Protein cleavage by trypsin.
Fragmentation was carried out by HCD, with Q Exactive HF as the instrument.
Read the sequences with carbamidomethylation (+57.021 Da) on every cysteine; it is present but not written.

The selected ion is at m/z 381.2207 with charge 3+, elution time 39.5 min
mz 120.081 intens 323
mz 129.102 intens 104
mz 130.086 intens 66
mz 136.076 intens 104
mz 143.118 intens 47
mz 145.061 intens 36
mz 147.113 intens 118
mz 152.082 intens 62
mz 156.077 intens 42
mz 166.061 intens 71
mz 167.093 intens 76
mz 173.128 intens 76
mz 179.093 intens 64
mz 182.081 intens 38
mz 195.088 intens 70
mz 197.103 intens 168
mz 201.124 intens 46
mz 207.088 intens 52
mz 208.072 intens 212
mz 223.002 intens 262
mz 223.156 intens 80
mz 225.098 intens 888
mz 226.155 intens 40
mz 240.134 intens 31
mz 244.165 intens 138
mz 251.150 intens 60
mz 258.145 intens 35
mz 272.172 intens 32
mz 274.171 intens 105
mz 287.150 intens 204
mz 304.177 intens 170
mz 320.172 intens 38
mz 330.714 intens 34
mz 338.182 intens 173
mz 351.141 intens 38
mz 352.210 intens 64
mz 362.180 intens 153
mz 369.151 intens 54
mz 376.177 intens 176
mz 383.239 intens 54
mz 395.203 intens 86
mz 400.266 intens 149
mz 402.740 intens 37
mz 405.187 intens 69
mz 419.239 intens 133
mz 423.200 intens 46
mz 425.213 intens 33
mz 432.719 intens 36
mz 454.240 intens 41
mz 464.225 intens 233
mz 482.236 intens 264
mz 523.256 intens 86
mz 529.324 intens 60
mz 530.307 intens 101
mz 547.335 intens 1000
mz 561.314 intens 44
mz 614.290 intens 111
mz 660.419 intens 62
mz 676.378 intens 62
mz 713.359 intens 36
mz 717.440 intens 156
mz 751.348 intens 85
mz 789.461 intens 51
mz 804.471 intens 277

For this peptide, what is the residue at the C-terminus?
K = lysine.

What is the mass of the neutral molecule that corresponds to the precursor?
Mass (neutral) 1140.640 Da, computed as (m/z − 1.00728) × 3.

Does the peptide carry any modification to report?
No modification to report.

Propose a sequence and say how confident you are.
SHISGIFRPK
Conf.: secure
Runners-up: none

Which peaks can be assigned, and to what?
{"547.335": "y4", "225.098": "b2", "120.081": "F immonium", "804.471": "y7", "482.236": "b5", "464.225": "b5-H2O", "338.182": "b3", "304.177": "internal FR", "197.103": "a2", "717.440": "y6", "400.266": "y3", "244.165": "y2", "147.113": "y1", "274.171": "y4²⁺", "129.102": "y1-H2O", "530.307": "y4-NH3", "395.203": "internal HISG", "223.156": "internal HI-CO", "173.128": "internal IS-CO", "130.086": "y1-NH3", "352.210": "y9³⁺", "660.419": "y5", "251.150": "internal HI", "529.324": "y4-H2O", "383.239": "y3-NH3", "207.088": "b2-H2O", "201.124": "internal IS", "454.240": "a5", "226.155": "y2-H2O", "320.172": "b3-H2O", "402.740": "y7²⁺", "145.061": "internal SG", "258.145": "internal ISG", "330.714": "y5²⁺", "425.213": "b4", "240.134": "internal ISG-H2O"}